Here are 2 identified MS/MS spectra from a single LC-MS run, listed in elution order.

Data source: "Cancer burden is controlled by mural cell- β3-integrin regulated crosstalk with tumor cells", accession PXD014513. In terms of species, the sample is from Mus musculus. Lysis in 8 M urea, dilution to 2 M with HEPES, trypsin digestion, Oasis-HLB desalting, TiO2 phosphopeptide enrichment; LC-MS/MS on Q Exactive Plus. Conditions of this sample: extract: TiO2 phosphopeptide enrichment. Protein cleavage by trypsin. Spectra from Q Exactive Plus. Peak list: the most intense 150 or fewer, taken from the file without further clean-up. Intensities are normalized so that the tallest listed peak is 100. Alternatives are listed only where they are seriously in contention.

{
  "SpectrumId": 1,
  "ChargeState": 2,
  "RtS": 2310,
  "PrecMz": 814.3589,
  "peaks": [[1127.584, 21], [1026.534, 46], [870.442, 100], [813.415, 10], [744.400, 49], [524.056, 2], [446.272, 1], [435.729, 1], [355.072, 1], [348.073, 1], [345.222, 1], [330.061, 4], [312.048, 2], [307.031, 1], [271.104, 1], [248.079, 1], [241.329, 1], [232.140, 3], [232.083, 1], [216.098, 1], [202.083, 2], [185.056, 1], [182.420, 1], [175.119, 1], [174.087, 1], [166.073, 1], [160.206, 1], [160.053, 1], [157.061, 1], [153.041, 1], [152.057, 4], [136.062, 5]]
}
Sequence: NSSNTGVGS[Phospho]PSNTIGR, 0.90
Calculated monoisotopic mass: 1626.6999 Da
Observed mass: 1626.703 Da
Order not fixed by the main ion series: N1-S2, S3-S9, P10-N12
Explained peaks: a2 174.087 | y1 175.119 | b2-NH3 185.056 | b2 202.083 | internal-NT 216.098 | y2 232.140 | b3-H2O 271.104 | y3 345.222 | y9-H3PO4++ 435.729 | y4 446.272 | y7 744.400 | y9-H3PO4 870.442 | y11-H3PO4 1026.534 | y12-H3PO4 1127.584

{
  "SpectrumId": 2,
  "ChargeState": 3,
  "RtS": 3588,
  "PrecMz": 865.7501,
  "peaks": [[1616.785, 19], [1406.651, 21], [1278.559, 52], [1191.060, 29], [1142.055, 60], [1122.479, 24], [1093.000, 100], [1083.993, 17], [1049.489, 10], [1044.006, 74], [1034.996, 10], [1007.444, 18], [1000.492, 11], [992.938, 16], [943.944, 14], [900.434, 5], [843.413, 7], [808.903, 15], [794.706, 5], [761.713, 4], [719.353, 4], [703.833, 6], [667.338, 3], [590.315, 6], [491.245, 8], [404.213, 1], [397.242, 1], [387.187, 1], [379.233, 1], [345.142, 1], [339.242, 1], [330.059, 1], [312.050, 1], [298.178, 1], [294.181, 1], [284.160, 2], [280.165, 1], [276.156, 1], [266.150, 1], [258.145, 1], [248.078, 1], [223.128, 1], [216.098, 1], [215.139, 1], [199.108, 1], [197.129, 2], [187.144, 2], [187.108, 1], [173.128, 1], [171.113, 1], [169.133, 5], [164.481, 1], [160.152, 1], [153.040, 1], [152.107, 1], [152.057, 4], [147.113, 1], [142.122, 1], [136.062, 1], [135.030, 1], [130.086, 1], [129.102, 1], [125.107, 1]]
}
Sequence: LTPVSLSNS[Phospho]PIKGVDC[Carbamidomethyl]QEVSQEK, 0.98
Calculated monoisotopic mass: 2594.2299 Da
Observed mass: 2594.228 Da
Order not fixed by the main ion series: L1-T2, P3-V4, S7-S9, P10-I11, G13-V14, C16-Q17
Explained peaks: y1-H2O 129.102 | y1-NH3 130.086 | y1 147.113 | internal-TP-CO 171.113 | internal-VS 187.108 | a2 187.144 | b2-H2O 197.129 | internal-TP 199.108 | b2 215.139 | internal-SQ 216.098 | y2-H2O 258.145 | internal-PVS-H2O 266.150 | y2 276.156 | internal-TPV-H2O 280.165 | internal-PVS 284.160 | b3-H2O 294.181 | internal-TPV 298.178 | internal-PIK 339.242 | internal-SQE 345.142 | y3-NH3 387.187 | internal-PVSL 397.242 | y3 404.213 | y4 491.245 | y5 590.315 | y12++ 703.833 | y6 719.353 | y14++ 808.903 | y15-H3PO4++ 843.413 | y16-H3PO4++ 900.434 | y17-H3PO4++ 943.944 | y17++ 992.938 | y18-H3PO4++ 1000.492 | y8 1007.444 | b19-H2O++ 1044.006 | y18++ 1049.489 | y19-H2O++ 1083.993 | y19++ 1093.000 | y9 1122.479 | y21-H3PO4++ 1142.055 | y21++ 1191.060 | y11 1278.559 | y12 1406.651 | y14 1616.785